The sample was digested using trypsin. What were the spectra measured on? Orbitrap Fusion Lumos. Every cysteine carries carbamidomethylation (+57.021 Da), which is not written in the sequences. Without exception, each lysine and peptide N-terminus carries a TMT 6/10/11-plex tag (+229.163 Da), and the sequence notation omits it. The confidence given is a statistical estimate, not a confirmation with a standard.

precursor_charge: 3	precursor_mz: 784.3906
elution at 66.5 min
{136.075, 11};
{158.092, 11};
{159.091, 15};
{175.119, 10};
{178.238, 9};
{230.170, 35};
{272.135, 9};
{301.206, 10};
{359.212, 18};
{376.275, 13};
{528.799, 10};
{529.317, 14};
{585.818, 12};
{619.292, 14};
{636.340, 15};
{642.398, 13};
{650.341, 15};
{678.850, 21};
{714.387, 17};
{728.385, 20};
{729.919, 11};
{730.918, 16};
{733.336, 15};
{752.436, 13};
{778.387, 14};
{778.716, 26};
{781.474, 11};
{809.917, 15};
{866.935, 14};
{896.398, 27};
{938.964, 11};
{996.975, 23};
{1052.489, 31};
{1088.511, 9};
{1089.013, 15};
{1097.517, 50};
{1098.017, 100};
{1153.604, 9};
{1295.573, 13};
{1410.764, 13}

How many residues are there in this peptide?
A total of 19 residues.

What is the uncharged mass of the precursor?
M = (m/z − 1.00728) × 3 = 2350.150 Da.

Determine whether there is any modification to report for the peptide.
No modification to report.

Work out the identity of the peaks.
175.119 y1
619.292 y6
733.336 y7
896.398 y8
1052.489 y10
1295.573 y12
996.975 y18²⁺
359.212 b1
529.317 b3
642.398 b4
528.799 b7²⁺
585.818 b8²⁺
650.341 b9²⁺
678.850 b10²⁺
728.385 b11²⁺
809.917 b12²⁺
866.935 b13²⁺
938.964 b15²⁺
158.092 y1-NH3
272.135 y3-NH3
781.474 b5-NH3
1153.604 b8-NH3
778.387 precursor-H2O³⁺
778.716 precursor-NH3³⁺
136.075 immonium Y
159.091 immonium W
230.170 whole tag

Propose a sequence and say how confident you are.
1. ELGLREENEGVYNGSWGGR	secure

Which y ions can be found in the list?
y1, y6, y7, y8, y10, y12 and y18.